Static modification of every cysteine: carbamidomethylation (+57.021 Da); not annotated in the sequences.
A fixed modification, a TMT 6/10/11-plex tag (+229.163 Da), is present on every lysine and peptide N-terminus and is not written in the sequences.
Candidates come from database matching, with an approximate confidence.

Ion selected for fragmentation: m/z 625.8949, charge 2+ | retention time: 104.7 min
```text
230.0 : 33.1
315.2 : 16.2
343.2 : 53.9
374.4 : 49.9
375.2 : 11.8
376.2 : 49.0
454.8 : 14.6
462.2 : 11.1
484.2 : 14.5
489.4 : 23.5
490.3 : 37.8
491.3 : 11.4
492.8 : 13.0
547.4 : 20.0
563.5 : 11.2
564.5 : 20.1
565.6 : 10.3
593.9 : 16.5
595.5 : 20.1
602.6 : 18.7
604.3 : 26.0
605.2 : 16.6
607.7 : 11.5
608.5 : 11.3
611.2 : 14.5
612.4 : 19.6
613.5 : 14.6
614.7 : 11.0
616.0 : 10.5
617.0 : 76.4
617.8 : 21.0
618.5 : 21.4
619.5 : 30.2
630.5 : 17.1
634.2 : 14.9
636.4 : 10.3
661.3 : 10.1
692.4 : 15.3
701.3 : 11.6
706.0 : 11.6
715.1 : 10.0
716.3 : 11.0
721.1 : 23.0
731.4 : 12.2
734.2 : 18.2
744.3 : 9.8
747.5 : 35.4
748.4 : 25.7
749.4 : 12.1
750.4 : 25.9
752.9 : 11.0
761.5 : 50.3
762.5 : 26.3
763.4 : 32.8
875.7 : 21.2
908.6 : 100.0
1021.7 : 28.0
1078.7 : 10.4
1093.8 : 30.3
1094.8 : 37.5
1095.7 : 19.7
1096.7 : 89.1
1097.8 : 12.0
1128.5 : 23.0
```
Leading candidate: LFGSQLK (confidence 50%) or IFGSQIK (confidence 50%)
Observed mass: 1249.775 Da
Annotation (top candidate): 315.2 is a1; 343.2 is b1; 376.2 is y1; 454.8 is y6++; 462.2 is a2; 489.4 is y2; 490.3 is b2; 491.3 is b2 M+1; 547.4 is b3; 617.0 is precursor-H2O++; 744.3 is b5-H2O or y5-NH3; 761.5 is y5; 908.6 is y6

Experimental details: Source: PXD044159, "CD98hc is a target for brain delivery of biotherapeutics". Biological source: Homo sapiens. Protease: trypsin. Peptides were fragmented with CID and the spectra were recorded on Orbitrap Fusion. MS2 resolution: low (0.5 m/z tolerance).